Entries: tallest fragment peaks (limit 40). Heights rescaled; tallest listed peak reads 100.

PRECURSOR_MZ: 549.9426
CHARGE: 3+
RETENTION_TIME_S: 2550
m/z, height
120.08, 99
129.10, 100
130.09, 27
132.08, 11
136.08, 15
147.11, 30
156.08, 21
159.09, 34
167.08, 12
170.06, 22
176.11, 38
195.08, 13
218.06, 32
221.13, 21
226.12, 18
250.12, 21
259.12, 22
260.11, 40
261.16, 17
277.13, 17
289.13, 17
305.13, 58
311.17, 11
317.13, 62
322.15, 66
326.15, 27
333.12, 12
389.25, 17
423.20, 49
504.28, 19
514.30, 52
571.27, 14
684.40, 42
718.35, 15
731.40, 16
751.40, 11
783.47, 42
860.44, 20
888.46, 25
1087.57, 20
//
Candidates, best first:
1. WYPNNLENLDKNK, 0.99
PTMs: none | Calculated mass: 1646.8053 Da | Mass error: +0.4 ppm | Backbone bonds with an ion: 7 of 12 | Protein match: Smp_200530 (G4VAQ7) | Position in protein: 63-75 | Taxon: Schistosoma mansoni | Neutral mass: 1646.806 Da
Peak identities: y_1-18 = 129.10; y_1-17 = 130.09; immonium Y = 136.08; y_1 = 147.11; immonium W = 159.09; y_2 = 261.16; a_2 = 322.15; int PNN = 326.15; y_3 = 389.25; y_4 = 504.28; y_6 = 731.40; y_7 = 860.44; y_9 = 1087.57

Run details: The origin of the sample is Schistosoma mansoni. Sample details: material: esophageal fragment; time: adult, 45 days after mouse infection. Enzyme used for proteolysis: trypsin.